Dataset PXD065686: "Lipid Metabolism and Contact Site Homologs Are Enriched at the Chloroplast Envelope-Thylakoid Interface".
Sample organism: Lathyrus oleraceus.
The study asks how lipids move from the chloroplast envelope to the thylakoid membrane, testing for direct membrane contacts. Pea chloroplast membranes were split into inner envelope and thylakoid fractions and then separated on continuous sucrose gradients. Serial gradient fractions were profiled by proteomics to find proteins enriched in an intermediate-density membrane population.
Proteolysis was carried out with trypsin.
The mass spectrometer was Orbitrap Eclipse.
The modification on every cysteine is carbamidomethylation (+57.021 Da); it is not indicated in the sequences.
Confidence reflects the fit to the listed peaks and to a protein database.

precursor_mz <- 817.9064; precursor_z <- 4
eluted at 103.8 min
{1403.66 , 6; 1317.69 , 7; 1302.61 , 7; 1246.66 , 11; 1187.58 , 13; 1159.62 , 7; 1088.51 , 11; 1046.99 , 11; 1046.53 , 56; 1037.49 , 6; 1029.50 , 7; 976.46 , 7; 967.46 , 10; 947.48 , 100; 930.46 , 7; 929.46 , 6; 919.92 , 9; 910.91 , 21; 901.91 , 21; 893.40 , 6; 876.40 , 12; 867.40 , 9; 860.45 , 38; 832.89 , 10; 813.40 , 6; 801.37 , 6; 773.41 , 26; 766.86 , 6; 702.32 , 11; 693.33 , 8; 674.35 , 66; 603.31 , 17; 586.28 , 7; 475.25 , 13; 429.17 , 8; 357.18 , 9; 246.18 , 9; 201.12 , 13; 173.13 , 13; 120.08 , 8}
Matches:
1) LSSSPEEKTEVDTFNSSLASLVSSVAQNDVK (99%)
Formula: C138H226N36O55; Calculated monoisotopic mass: 3267.5994 Da; Share of listed intensity explained: 93%; Cleavages seen: 19 of 30; Source protein: Maintenance of Photosystem II under High light 2 C-terminal domain-containing protein (KIW84_041312, A0A9D4X9L1); Position in protein: 156-186; Organism: Pisum sativum; Measured neutral mass: 3267.596 Da
Peak labels: 120.08 -> imm(F) | 173.13 -> a2 | 201.12 -> b2 | 246.18 -> y2 | 357.18 -> b4-H2O | 429.17 -> AQND internal | 475.25 -> y4 | 586.28 -> y5-NH3 | 603.31 -> y5 | 674.35 -> y6 | 693.33 -> b13-H2O²⁺ | 702.32 -> b13²⁺ | 766.86 -> b14-H2O²⁺ | 773.41 -> y7 | 813.40 -> p-H2O⁴⁺ | 832.89 -> b15²⁺ | 860.45 -> y8 | 867.40 -> b16-H2O²⁺ | 876.40 -> b16²⁺ | 910.91 -> b17-H2O²⁺ | 919.92 -> b17²⁺ | 929.46 -> y9-H2O | 930.46 -> y9-NH3 | 947.48 -> y9 | 967.46 -> b18-H2O²⁺ | 976.46 -> b18²⁺ | 1046.53 -> y10 | 1046.99 -> b20-NH3²⁺ | 1088.51 -> b10 | 1159.62 -> y11 | 1187.58 -> b11 | 1246.66 -> y12 | 1302.61 -> b12 | 1317.69 -> y13 | 1403.66 -> b13